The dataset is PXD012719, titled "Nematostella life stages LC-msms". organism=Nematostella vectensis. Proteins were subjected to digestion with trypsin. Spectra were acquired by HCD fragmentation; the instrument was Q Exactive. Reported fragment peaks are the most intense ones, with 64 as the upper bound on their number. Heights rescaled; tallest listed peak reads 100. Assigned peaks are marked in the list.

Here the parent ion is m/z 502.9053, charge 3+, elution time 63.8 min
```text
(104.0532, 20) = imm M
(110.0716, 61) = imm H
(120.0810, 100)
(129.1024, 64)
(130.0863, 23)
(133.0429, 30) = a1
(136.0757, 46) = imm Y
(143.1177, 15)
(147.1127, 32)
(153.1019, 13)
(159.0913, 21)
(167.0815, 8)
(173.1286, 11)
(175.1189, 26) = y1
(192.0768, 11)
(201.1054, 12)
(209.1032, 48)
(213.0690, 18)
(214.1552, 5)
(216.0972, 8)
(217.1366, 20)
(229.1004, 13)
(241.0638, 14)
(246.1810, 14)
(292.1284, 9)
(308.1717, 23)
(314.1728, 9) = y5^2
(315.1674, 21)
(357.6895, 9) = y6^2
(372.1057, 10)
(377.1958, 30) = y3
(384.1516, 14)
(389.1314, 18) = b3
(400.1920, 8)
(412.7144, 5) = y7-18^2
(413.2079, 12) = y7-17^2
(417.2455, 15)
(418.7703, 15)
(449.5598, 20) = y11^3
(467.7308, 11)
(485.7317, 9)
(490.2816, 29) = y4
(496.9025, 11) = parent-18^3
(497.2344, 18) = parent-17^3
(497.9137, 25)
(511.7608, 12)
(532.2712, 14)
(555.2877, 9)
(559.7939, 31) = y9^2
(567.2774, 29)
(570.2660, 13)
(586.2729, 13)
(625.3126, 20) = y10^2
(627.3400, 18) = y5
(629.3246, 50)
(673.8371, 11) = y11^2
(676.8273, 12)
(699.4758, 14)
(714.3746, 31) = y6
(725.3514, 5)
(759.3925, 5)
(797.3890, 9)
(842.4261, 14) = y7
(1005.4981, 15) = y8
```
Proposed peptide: C[Carbamidomethyl]PMLYQSHIAMR
How sure: 0.99
Other contenders: none found
PTMs: carbamidomethylation on C1
Theoretical neutral mass: 1505.6941 Da
Precursor error: -0.1 ppm
Share of listed intensity explained: 38%
Species: Nematostella vectensis